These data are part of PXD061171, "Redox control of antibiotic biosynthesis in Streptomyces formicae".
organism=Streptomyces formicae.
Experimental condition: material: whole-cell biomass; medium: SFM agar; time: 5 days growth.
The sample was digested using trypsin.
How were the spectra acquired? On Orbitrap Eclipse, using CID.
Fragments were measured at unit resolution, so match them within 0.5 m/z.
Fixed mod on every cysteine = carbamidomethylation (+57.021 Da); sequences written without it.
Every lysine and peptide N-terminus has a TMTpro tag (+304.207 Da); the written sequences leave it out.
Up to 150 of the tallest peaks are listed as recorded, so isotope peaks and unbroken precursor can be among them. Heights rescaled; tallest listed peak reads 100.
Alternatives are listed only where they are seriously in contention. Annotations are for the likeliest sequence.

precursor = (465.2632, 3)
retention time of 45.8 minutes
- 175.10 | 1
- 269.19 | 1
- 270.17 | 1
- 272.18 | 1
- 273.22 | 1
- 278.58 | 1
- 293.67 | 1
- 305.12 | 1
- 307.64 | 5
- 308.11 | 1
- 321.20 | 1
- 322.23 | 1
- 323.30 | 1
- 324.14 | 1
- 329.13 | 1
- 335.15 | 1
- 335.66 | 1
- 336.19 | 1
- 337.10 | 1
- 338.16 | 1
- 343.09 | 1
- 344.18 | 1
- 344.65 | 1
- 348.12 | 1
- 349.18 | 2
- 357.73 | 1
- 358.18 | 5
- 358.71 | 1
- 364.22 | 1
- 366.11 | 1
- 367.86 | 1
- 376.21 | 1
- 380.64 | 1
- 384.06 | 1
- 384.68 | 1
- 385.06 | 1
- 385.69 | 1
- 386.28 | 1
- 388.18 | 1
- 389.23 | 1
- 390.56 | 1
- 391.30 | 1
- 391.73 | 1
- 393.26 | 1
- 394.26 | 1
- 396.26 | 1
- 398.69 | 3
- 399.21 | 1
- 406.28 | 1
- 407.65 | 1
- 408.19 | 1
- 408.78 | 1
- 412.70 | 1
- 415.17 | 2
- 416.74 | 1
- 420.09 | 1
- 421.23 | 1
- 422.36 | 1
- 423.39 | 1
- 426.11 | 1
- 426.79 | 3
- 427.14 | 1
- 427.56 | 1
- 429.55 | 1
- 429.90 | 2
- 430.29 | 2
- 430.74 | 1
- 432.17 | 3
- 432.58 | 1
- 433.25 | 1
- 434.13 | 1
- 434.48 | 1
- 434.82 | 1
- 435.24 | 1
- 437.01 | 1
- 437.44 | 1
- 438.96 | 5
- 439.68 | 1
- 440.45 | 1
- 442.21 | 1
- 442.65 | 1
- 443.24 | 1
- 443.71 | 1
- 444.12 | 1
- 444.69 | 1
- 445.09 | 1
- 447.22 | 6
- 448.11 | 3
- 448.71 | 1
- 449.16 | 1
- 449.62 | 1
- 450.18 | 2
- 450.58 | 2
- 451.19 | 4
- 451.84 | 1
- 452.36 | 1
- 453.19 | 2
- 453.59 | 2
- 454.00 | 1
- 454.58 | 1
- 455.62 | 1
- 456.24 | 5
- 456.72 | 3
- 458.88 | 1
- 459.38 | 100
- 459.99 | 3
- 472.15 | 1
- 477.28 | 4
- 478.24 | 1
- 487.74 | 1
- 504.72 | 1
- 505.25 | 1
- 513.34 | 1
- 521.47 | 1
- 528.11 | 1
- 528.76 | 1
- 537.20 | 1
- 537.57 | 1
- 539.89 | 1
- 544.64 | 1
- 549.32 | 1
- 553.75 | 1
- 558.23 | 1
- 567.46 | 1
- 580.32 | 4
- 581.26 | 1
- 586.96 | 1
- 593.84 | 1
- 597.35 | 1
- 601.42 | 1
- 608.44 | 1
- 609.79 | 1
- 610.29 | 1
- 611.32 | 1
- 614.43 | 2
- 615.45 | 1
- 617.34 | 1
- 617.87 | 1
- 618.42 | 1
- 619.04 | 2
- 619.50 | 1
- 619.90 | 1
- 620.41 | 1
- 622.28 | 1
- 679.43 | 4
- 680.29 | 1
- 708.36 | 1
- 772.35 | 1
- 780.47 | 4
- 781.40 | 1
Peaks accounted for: 451.19 -> y3 +YIR; 580.32 -> y4 +E; 679.43 -> y5 +V; 780.47 -> y6 +T; 477.28 -> b2 +TA; 307.64 -> b3^2 +H; 358.18 -> b4^2 +T; 349.18 -> b4-H2O^2; 478.24 -> b2 13C; 581.26 -> y4 13C; 680.29 -> y5 13C; 781.40 -> y6 13C
Sequence: TAHTVEYIR, probability 0.99
PTMs: only the fixed ones; Calculated mass: 1392.7686 Da; Error: -0.6 ppm; Intensity explained: 14%; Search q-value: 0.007; Protein: Hemoglobin-like protein HbO (KY5_5083, A0A291QEE9); Species: Streptomyces formicae; Neutral mass: 1392.768 Da; Residues the ladder does not order: T1-A2, Y7-R9